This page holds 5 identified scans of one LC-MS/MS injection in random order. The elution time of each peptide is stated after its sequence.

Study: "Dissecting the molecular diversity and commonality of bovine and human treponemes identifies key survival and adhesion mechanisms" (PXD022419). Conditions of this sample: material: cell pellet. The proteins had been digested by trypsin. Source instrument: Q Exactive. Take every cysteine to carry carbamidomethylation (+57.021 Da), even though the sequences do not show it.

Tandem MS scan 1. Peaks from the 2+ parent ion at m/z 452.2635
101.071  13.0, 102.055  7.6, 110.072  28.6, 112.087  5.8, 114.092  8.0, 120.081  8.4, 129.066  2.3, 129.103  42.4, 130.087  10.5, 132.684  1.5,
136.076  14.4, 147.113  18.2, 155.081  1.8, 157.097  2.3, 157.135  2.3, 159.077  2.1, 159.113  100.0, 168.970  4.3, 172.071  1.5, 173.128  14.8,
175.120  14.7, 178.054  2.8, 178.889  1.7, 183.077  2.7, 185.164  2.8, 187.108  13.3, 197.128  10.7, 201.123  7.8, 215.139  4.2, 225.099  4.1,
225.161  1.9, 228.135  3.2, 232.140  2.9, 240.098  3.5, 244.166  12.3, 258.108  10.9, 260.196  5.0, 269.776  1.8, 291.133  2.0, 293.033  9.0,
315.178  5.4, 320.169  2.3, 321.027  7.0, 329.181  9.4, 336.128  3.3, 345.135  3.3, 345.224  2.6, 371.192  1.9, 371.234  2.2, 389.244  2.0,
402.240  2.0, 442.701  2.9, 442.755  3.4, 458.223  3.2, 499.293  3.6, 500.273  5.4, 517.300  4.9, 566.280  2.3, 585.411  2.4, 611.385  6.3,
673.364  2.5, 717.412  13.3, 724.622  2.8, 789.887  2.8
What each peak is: a2 = 159.11; y1-H2O = 129.10; y1 = 147.11; y6 = 717.41; b2 = 187.11; imm Q = 101.07; y1-NH3 = 130.09; internal TVQ = 329.18; imm E = 102.06; y4-NH3 = 500.27; y2 = 260.20; y4 = 517.30; y4-H2O = 499.29; internal TVQE = 458.22; y3-H2O = 371.23; y3 = 389.24; internal QEL = 371.19
Best hit: SVTVQELK
Estimated probability: 98%
Alternatives: nothing close
Eluted at 29.0 min

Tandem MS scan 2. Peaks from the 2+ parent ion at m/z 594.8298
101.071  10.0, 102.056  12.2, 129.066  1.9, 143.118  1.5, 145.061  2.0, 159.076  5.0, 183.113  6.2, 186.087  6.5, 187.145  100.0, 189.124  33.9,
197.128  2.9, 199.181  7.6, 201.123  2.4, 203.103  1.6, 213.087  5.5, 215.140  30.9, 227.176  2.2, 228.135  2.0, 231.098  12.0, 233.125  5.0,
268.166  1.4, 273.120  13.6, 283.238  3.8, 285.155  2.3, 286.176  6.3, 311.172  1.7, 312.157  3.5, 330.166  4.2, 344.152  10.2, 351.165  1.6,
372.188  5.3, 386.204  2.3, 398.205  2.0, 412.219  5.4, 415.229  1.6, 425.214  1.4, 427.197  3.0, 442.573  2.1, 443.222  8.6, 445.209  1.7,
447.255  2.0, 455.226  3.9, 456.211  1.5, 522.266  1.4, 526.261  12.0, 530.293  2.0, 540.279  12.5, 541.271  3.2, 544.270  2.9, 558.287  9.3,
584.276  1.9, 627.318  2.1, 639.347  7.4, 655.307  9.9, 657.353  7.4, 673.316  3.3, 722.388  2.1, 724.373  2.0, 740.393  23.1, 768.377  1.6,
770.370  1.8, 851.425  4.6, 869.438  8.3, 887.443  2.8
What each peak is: a2 = 187.15; y2 = 189.12; b2 = 215.14; b8-H2O = 740.39; internal SGQ = 273.12; b6-H2O = 540.28; imm E = 102.06; internal TE = 231.10; imm Q = 101.07; b6 = 558.29; b9-H2O = 869.44; internal IL-CO = 199.18; b7-H2O = 639.35; b7 = 657.35; internal GQ = 186.09; b3 = 286.18; internal VT-H2O = 183.11; internal TE-H2O = 213.09; b5-H2O = 412.22; internal SGQV = 372.19; internal AS = 159.08; internal VTE = 330.17; internal VTE-H2O = 312.16; b6-NH3 = 541.27; b2-H2O = 197.13; b9 = 887.44; internal VT = 201.12; internal GQV = 285.16; internal GQVT = 386.20; internal IL = 227.18; internal SG = 145.06; internal QV = 228.14; a6 = 530.29; internal TE-CO = 203.10; b3-H2O = 268.17
Best hit: TIASGQVTEILG
Estimated probability: 99%
Alternatives: nothing close
Eluted at 58.9 min

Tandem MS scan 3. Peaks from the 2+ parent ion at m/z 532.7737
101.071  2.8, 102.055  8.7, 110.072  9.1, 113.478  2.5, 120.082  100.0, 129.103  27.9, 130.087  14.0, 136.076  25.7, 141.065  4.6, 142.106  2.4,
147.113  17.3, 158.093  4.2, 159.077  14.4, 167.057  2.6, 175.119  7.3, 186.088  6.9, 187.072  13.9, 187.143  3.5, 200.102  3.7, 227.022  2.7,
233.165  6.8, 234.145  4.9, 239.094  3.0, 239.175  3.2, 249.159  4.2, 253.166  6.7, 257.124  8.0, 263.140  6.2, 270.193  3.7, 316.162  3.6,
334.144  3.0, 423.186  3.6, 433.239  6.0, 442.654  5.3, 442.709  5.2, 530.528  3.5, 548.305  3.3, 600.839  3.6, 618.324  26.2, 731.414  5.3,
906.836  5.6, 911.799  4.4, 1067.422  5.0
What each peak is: imm F = 120.08; y1-H2O = 129.10; y6 = 618.32; y1 = 147.11; a2 = 159.08; y1-NH3 = 130.09; b2 = 187.07; internal ANA = 257.12; internal AN = 186.09; y4 = 433.24; y7 = 731.41; y2 = 234.15; internal AN-CO = 158.09; internal AQ = 200.10; b3 = 334.14; imm Q = 101.07
Best hit: DAFIANAQSK
Estimated probability: 99%
Alternatives: nothing close
Eluted at 31.1 min

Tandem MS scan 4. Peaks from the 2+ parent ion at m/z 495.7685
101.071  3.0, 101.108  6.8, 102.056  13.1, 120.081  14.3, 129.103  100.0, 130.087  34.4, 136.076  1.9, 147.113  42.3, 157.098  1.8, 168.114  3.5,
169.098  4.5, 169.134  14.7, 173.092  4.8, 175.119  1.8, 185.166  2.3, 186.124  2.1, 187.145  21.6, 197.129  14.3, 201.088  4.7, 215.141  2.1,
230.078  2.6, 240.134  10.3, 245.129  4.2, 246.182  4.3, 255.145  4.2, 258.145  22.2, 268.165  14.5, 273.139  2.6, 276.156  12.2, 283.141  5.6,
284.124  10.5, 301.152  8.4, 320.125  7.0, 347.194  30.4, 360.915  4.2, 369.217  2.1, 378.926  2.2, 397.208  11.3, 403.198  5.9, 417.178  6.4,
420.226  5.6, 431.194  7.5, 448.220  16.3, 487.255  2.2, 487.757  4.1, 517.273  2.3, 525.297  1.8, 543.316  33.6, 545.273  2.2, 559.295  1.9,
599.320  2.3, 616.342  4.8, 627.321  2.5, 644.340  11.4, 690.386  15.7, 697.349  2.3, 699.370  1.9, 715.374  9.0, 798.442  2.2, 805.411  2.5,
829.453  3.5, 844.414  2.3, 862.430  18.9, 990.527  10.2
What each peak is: y1-H2O = 129.10; y1 = 147.11; y1-NH3 = 130.09; y5 = 543.32; y3 = 347.19; y2-H2O = 258.15; y8 = 862.43; b4 = 448.22; y6 = 690.39; internal PV-CO = 169.13; internal PVA = 268.17; internal PV = 197.13; imm F = 120.08; imm E = 102.06; y2 = 276.16; b6 = 644.34; internal PVAE = 397.21; b3-NH3 = 284.12; precursor = 990.53; b7 = 715.37; b3 = 301.15; b4-NH3 = 431.19; internal GDF = 320.13; a1 = 101.11; internal GDFP = 417.18; b3-H2O = 283.14; a4 = 420.23; internal AE-CO = 173.09; internal AE = 201.09; b2-NH3 = 169.10; internal FP = 245.13; b2-H2O = 168.11; b5++ = 273.14; y7 = 805.41; b6-NH3 = 627.32; b8 = 844.41; precursor-NH3++ = 487.26; b5 = 545.27; b2 = 186.12
Best hit: KGDFPVAEK
Estimated probability: 99%
Alternatives: nothing close
Eluted at 22.7 min

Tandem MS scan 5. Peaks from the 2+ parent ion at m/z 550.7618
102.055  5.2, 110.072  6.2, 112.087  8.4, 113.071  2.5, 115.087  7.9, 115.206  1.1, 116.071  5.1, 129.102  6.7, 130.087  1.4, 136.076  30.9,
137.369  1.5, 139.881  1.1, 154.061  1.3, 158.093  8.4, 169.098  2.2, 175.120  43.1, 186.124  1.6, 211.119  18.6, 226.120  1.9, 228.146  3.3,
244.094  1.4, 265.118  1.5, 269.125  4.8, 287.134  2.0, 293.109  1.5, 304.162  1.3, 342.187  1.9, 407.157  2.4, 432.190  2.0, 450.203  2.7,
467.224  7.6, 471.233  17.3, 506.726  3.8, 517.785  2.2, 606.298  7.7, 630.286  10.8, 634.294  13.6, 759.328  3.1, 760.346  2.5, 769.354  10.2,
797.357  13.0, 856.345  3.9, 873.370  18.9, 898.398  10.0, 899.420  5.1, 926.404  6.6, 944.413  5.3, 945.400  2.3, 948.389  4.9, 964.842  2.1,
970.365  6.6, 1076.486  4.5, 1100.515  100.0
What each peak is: precursor = 1100.52; y1 = 175.12; imm Y = 136.08; y6 = 873.37; b2-NH3 = 211.12; b4 = 471.23; b5 = 634.29; b6 = 797.36; y4 = 630.29; y1-NH3 = 158.09; imm R-NH3 = 112.09; a5 = 606.30; y3 = 467.22; b7 = 926.40; imm E = 102.06; y6-NH3 = 856.35; y7-NH3++ = 506.73; b2 = 228.15; y5 = 759.33; y3-NH3 = 450.20; internal NEY = 407.16; y2-NH3 = 287.13; b3 = 342.19; internal NE = 244.09; y2 = 304.16
Best hit: ARNEYYER
Estimated probability: 99%
Alternatives: nothing close
Eluted at 17.9 min